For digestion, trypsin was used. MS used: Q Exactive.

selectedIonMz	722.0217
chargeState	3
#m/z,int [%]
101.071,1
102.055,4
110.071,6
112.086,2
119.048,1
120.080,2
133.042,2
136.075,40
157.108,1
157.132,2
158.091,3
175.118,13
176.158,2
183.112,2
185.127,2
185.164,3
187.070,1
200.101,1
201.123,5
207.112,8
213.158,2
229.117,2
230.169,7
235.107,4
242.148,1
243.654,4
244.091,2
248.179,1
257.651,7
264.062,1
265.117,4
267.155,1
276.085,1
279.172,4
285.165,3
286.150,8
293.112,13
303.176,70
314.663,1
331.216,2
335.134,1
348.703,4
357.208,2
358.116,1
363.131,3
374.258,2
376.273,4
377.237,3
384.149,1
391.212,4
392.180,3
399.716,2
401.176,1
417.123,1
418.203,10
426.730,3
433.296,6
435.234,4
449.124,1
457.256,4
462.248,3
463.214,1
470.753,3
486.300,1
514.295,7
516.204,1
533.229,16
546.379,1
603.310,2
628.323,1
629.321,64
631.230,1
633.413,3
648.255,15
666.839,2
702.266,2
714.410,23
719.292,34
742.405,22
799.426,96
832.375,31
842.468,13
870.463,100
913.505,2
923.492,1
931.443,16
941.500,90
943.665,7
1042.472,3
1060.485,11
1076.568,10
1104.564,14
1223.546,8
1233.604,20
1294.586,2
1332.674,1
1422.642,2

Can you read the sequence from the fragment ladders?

A precursor at m/z 722.0217 with charge 3+ means a neutral mass of 2163.043 Da.

Beginning at water plus a proton (19.018), read the y ions from the C-terminus:
y1 175.118: +156.100 = R
y2 303.176: +128.058 = Q
y3 418.203: +115.027 = D
y4 533.229: +115.026 = D
y5 648.255: +115.026 = D
y6 719.292: +71.037 = A
y7 832.375: +113.083 = L/I
y8 931.443: +99.068 = V
y9 1060.485: +129.042 = E
y10 1223.546: +163.061 = Y
y11 1294.586: +71.040 = A
y(n) 1422.642: +128.056 = a gap, perhaps Q, or A + G
Last y ion to whole peptide (MH+): 741.41 = an unassigned stretch

b series, N-terminal residue first, counted from a proton (1.007):
b1 377.237: +376.230 = F with the terminal +229.16
b2 514.295: +137.058 = H
b3 629.321: +115.026 = D
b4 742.405: +113.084 = L/I
b5 799.426: +57.021 = G
b6 870.463: +71.037 = A
b7 941.500: +71.037 = A
b8 1104.564: +163.064 = Y
b9 1233.604: +129.040 = E
b10 1332.674: +99.070 = V

Sequence matched: [TMT6plex]-FHDIGAAYEVLADDDQR (theoretical mass 2163.044 Da). The steps do not tell L from I, so the letters chosen there are not shown by the ladders.

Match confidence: secure, 99%
Annotated peaks:
  101.07 imm(Q)
  102.06 imm(E)
  110.07 imm(H)
  112.09 imm(R-NH3)
  120.08 imm(F)
  136.08 imm(Y)
  157.11 y1-H2O+
  157.13 internal LA-CO
  158.09 y1-NH3+
  175.12 y1+
  185.13 internal LA
  185.16 internal VL-CO
  187.07 internal AD
  200.10 internal GAA
  201.12 internal DI-CO
  207.11 internal AY-CO
  213.16 internal VL
  229.12 internal DI
  230.17 intact tag
  235.11 internal AY
  242.15 internal IGA
  244.09 internal DQ
  257.65 b2++
  265.12 internal YE-CO
  285.17 y2-H2O+
  286.15 y2-NH3+
  293.11 internal YE
  303.18 y2+
  377.24 b1+
  391.21 b5-H2O++
  392.18 internal YEV
  401.18 y3-NH3+
  417.12 internal ADDD
  418.20 y3+
  426.73 b6-H2O++
  462.25 b7-H2O++
  463.21 internal AYEV
  486.30 a2+
  514.30 b2+
  516.20 y4-NH3+
  533.23 y4+
  629.32 b3+
  631.23 y5-NH3+
  648.26 y5+
  666.84 b10++
  702.27 y6-NH3+
  714.41 a4+
  719.29 y6+
  742.41 b4+
  799.43 b5+
  832.38 y7+
  842.47 a6+
  870.46 b6+
  913.51 a7+
  923.49 b7-H2O+
  931.44 y8+
  941.50 b7+
  1042.47 y9-H2O+
  1060.49 y9+
  1076.57 a8+
  1104.56 b8+
  1223.55 y10+
  1233.60 b9+
  1294.59 y11+
  1332.67 b10+
  1422.64 y13+